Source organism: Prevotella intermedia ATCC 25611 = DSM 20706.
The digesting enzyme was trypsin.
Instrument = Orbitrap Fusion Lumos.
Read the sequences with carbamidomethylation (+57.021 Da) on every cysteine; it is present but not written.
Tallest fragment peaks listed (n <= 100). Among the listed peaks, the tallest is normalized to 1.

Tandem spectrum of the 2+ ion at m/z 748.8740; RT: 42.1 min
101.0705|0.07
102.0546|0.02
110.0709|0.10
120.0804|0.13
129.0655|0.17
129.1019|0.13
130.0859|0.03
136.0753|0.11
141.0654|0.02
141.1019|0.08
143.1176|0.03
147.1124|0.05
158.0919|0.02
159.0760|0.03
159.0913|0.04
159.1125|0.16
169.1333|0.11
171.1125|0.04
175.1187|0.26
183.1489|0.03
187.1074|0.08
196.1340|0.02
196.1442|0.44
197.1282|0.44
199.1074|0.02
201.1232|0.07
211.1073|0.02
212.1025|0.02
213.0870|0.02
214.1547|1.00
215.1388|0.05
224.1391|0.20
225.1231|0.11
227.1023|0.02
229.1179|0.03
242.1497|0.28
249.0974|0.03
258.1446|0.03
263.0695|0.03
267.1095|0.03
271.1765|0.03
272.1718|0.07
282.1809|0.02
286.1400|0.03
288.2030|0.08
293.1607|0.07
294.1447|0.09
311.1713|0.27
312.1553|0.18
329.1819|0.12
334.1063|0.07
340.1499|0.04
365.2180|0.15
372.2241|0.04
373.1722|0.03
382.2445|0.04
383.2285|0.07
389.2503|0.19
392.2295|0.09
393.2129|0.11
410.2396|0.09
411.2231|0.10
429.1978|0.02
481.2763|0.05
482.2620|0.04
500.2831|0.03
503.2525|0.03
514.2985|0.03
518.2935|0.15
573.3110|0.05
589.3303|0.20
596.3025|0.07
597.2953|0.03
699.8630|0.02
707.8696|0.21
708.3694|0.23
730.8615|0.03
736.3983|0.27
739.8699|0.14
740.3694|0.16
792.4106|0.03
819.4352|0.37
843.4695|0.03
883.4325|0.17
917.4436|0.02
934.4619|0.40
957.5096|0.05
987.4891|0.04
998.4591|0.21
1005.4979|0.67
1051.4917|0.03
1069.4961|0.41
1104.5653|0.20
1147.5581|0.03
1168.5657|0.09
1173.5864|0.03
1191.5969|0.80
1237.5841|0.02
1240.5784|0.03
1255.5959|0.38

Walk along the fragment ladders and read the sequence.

Taking the precursor at m/z 748.8740 with its charge of 2+, we get a neutral mass of 1495.733 Da.

Reading the y ions from the C-terminus, with water plus a proton (19.018) as the start:
y1 175.1187: +156.1009 = R
y2 288.2030: +113.0843 = L/I
y3 389.2503: +101.0473 = T
y4 518.2935: +129.0432 = E
y5 589.3303: +71.0368 = A
y6 736.3983: +147.0680 = F
y7 883.4325: +147.0342 = M(+15.99)
y8 998.4591: +115.0266 = D
y9 1069.4961: +71.0370 = A
y10 1168.5657: +99.0696 = V
y11 1255.5959: +87.0302 = S
Spacing between the final y ion and MH+: 241.14 = a gap that could be L/I + Q

b-ion ladder, read starting at the N-terminus, from a single proton (1.007):
b2 242.1497: +241.1424 = a gap that could be L/I + Q
b3 329.1819: +87.0322 = S

The steps fix [241.1424]SVADM(+15.99)FAETLR, where a mass stands for residues that they leave open. Each L may be isoleucine.

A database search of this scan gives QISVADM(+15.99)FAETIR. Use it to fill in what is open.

241.1424 = QI (calculated 241.143)
Calculated mass 1495.734 Da; observed 1495.733 Da.

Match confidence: near certain
Identified fragments:
* 214.1547 = a2
* 1191.5969 = y11-CH4SO
* 1005.4979 = y9-CH4SO
* 197.1282 = int(TI-H2O)
* 1069.4961 = y9
* 934.4619 = y8-CH4SO
* 1255.5959 = y11
* 819.4352 = y7-CH4SO
* 242.1497 = b2
* 311.1713 = b3-H2O
* 736.3983 = y6
* 175.1187 = y1
* 998.4591 = y8
* 1104.5653 = y10-CH4SO
* 589.3303 = y5
* 224.1391 = b2-H2O
* 389.2503 = y3
* 312.1553 = b3-NH3
* 883.4325 = y7
* 159.1125 = int(SV-CO)
* 740.3694 = precursor-H2O++ isotope
* 518.2935 = y4
* 739.8699 = precursor-H2O++
* 120.0804 = imm. F
* 329.1819 = b3
* 225.1231 = b2-NH3
* 411.2231 = b4-NH3
* 410.2396 = b4-H2O
* 1168.5657 = y10
* 187.1074 = int(SV)
* 288.2030 = y2
* 596.3025 = b6-H2O
* 201.1232 = int(IS)
* 334.1063 = int(ADM(+15.99))
* 101.0705 = a1
* 215.1388 = int(TI)
* 481.2763 = b5-H2O
* 171.1125 = int(VA)
* 372.2241 = y3-NH3
* 482.2620 = b5-NH3
* 263.0695 = int(DM(+15.99))
* 258.1446 = int(SVA)
* 286.1400 = int(VAD)
* 500.2831 = y4-H2O
* 373.1722 = int(SVAD)
* 271.1765 = y2-NH3
* 143.1176 = int(VA-CO)
* 1051.4917 = y9-H2O
* 1237.5841 = y11-H2O
* 158.0919 = y1-NH3
* 102.0546 = imm. E